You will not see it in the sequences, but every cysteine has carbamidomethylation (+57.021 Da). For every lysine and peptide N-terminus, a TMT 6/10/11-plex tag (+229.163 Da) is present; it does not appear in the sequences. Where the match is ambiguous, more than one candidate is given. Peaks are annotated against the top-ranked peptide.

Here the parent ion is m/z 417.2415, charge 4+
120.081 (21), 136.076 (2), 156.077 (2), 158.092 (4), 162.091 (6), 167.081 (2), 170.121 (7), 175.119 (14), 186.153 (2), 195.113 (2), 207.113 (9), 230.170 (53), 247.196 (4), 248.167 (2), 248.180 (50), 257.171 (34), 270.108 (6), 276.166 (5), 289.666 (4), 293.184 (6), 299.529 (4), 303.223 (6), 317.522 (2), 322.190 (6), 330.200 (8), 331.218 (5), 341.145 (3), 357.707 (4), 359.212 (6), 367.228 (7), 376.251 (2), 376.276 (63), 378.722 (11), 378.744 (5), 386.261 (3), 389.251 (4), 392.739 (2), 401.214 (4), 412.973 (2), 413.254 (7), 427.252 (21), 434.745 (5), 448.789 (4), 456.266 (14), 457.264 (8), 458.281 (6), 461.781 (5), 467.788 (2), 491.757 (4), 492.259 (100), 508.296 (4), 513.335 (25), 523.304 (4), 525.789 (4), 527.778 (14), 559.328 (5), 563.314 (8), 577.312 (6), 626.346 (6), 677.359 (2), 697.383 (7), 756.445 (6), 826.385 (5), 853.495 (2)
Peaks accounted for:
376.276 → y1+ +K
513.335 → y2+ +H
257.171 → y2++
359.212 → b1+ +E
322.190 → b4++ +AGR
357.707 → b5++ +A
434.745 → b7++ +PG
492.259 → b8++ +D
527.778 → b9++ +A
577.312 → b10++ +V
626.346 → b4-NH3+
697.383 → b5-NH3+
331.218 → a1+
270.108 → internal PGD
341.145 → internal APGD
230.170 → tag ion
Best match: EAGRAPGDAVHK - confident
Modified residues: only the fixed ones
Chemical formula: C66[13C]8H122N20[15N]2O21
Monoisotopic mass: 1664.9364 Da
Precursor mass error: +0.3 ppm
Share of listed intensity explained: 52%
Source protein: Mothers against decapentaplegic homolog 4 (SMAD4, Q13485)
Position in protein: 417-428
Precursor neutral mass: 1664.937 Da
Residues the ladder does not order: A2-R4, P6-G7

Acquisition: The sample was prepared from Homo sapiens. Experimental condition: material: lung tissue; clinical group: never-smoker lung adenocarcinoma without EGFR or ALK alteration; extract: tryptic peptides, high-pH reversed-phase fraction, global proteome; fraction: 4. Peptides were produced with trypsin as the protease. For these measurements the instrument was Q Exactive and fragmentation was done by HCD.